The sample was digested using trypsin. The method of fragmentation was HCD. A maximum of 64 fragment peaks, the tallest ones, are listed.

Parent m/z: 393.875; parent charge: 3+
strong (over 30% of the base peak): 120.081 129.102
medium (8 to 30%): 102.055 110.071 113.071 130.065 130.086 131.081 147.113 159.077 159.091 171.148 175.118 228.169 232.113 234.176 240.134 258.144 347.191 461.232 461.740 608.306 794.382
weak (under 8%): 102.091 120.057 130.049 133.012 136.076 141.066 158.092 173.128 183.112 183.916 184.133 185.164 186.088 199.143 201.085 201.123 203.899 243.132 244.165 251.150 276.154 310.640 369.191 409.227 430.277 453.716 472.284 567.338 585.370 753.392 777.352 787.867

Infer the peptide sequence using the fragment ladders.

In neutral form, the 3+ precursor at m/z 393.875 has a mass of 1178.603 Da.

y ladder, read from the C-terminal end, beginning with water plus a proton (19.018):
y1 147.113: +128.095 = K
y2 276.154: +129.041 = E
y3 347.191: +71.037 = A
y4 461.232: +114.041 = N
y5 608.306: +147.074 = F
y6 794.382: +186.076 = W
The last y ion falls 385.23 short of MH+, which corresponds to a gap of unknown composition

b ladder, read from the N-terminal end, beginning with a proton (1.007):
b2 159.077: +158.070 = perhaps A + S, or G + T (order unknown)
b3 258.144: +99.067 = V

The complement of y 794.382 lies 128.09 from b 258.144: K

Reading, N- to C-terminus: (158.070 Da)VKWFNAEK (unresolved stretches are given as masses).

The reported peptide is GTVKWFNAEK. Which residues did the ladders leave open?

158.070 = GT (calculated 158.069)
The peptide's calculated mass is 1178.608 Da.

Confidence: 99%
Fragment annotation: 102.055 imm. E, 120.081 imm. F, 129.102 y1-18, 130.086 y1-17, 131.081 a2, 141.066 b2-18, 147.113 y1, 158.092 int. NA-28, 159.077 b2, 159.091 imm. W, 173.128 int. TV-28, 183.112 int. TV-18, 186.088 int. NA, 201.085 int. AE, 201.123 int. TV, 228.169 int. VK, 240.134 b3-18, 258.144 b3, 276.154 y2, 347.191 y3, 461.232 y4, 461.740 y7(2+), 608.306 y5, 777.352 y6-17, 794.382 y6